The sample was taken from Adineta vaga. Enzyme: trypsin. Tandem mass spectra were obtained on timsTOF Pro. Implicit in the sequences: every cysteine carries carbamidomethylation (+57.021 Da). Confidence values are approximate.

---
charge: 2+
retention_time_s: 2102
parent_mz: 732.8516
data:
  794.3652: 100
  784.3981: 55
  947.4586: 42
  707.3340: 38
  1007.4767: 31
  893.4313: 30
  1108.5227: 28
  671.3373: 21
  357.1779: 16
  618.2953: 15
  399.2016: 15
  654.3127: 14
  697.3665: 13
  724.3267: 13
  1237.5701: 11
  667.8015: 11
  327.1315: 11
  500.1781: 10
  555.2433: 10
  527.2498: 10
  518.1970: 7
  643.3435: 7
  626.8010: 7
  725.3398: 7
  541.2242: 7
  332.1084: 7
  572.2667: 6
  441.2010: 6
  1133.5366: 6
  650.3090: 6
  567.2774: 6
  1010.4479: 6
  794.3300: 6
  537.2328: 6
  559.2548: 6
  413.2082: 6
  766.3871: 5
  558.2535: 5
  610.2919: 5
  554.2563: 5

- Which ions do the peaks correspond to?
  650.3090 -> y5; 707.3340 -> y6; 794.3652 -> y7; 893.4313 -> y8; 1007.4767 -> y9; 1108.5227 -> y10; 1237.5701 -> y11; 357.1779 -> b3; 572.2667 -> b5; 671.3373 -> b6; 667.8015 -> y12-NH3 2+; 441.2010 -> b4-NH3; 554.2563 -> b5-H2O; 555.2433 -> b5-NH3; 654.3127 -> b6-NH3; 643.3435 -> a6

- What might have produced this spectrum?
  LNETNVSGCMIAR [0.99]